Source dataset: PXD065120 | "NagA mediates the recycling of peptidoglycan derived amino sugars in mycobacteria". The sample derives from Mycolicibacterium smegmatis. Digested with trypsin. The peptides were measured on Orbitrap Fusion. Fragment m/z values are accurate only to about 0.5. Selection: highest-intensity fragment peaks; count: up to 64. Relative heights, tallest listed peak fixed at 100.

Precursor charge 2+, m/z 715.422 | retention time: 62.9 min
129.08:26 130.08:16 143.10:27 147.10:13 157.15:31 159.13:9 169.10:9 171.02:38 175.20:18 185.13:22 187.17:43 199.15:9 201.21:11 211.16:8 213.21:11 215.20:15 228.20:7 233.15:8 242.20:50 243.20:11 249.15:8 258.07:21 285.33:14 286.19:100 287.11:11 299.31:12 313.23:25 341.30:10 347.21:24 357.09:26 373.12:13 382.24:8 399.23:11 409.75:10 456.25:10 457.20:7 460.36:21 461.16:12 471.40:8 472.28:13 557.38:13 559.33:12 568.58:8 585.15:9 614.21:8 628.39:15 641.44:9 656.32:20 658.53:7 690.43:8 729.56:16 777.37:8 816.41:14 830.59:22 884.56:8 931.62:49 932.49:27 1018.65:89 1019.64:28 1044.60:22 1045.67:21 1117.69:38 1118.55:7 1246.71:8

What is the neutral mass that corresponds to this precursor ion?
Using (m/z − 1.00728) × 2, the mass is 1428.829 Da.

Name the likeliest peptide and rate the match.
ALGAVSTTTAGVILR
Confidence: 99%

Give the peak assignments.
| m/z | ion |
|---|---|
| 157.15 | a2 |
| 175.20 | y1 |
| 185.13 | b2 |
| 242.20 | b3 |
| 285.33 | a4 |
| 313.23 | b4 |
| 471.40 | a6 |
| 557.38 | y5 |
| 559.33 | y11++ |
| 628.39 | y6 |
| 729.56 | y7 |
| 830.59 | y8 |
| 931.62 | y9 |
| 932.49 | y9 13C |
| 1018.65 | y10 |
| 1019.64 | y10 13C |
| 1117.69 | y11 |
| 1118.55 | y11 13C |

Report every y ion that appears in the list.
y1, y5, y6, y7, y8, y9, y10 and y11.

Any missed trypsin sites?
Missed cleavages: none.